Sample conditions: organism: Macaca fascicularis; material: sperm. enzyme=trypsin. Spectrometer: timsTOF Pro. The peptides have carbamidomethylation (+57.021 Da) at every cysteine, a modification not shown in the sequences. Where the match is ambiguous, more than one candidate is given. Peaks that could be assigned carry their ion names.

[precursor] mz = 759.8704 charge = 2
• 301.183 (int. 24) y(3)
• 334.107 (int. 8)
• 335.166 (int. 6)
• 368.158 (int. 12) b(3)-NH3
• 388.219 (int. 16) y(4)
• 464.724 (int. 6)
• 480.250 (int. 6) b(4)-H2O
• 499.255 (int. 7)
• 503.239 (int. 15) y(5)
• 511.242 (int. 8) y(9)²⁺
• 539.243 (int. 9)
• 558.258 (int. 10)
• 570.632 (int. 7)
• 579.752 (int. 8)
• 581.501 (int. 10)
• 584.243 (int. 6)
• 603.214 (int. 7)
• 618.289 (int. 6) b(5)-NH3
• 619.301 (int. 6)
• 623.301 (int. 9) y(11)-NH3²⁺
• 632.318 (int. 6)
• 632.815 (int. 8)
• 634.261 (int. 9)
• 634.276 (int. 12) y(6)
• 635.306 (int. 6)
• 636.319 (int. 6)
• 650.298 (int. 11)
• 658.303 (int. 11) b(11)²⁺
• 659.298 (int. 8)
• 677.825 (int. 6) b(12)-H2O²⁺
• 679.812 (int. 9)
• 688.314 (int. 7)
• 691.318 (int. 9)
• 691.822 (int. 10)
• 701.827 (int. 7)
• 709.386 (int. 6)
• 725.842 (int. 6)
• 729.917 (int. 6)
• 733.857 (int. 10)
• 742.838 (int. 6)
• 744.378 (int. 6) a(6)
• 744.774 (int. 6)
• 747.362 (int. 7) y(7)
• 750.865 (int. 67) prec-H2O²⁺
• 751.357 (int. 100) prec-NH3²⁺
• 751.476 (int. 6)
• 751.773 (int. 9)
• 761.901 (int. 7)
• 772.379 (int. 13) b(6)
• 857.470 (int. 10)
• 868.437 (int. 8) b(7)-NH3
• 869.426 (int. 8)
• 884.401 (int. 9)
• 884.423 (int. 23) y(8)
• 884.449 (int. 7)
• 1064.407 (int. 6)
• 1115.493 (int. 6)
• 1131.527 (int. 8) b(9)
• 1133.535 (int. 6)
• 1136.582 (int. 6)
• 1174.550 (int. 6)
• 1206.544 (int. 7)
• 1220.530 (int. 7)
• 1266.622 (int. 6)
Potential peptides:
#1 QQQIHHIMDSPGK (secure, 99%)
Modified residues: none
Molecular formula: C64H103N21O20S
Bond coverage: 8 of 12
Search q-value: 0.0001
Residues the ladder does not order: Q1-I4, G12-K13